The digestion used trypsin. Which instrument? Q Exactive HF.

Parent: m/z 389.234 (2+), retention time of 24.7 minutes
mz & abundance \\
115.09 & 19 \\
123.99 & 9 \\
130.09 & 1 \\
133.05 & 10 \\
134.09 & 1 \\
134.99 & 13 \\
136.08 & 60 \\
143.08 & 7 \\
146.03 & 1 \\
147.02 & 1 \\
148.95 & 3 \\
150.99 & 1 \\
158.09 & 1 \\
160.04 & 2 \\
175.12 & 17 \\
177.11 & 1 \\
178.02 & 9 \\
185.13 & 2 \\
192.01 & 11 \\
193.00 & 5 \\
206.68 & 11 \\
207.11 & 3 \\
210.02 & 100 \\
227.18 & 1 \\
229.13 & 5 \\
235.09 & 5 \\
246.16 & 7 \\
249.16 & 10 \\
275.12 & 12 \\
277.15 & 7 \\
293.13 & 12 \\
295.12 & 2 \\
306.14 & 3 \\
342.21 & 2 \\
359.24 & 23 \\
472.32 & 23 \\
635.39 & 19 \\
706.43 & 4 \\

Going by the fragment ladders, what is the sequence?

Taking the precursor at m/z 389.234 with its charge of 2+, we get a neutral mass of 776.453 Da.

y ions: C-terminus first, starting mass water plus a proton (19.018):
y1 175.12: +156.10 = R
y2 246.16: +71.04 = A
y3 359.24: +113.08 = L/I
y4 472.32: +113.08 = L/I
y5 635.39: +163.07 = Y
y6 706.43: +71.04 = A
Mass difference, last y ion to MH+: 71.03 = A

b-ion ladder, read starting at the N-terminus, from a single proton (1.007):
b2 143.08: +142.07 = tentatively A + A
b3 306.14: +163.06 = Y

For the matched peptide, AAYLIAR, the calculated mass is 776.454 Da. The steps do not tell L from I, so the letters chosen there are not shown by the ladders.

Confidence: confident, 99%
Annotated peaks: 115.09: a(2), 136.08: imm(Y), 143.08: b(2), 158.09: y(1)-NH3, 175.12: y(1), 185.13: int. IA, 227.18: int. LI, 229.13: y(2)-NH3, 246.16: y(2), 249.16: int. YL-CO, 277.15: int. YL, 306.14: b(3), 342.21: y(3)-NH3, 359.24: y(3), 472.32: y(4), 635.39: y(5), 706.43: y(6)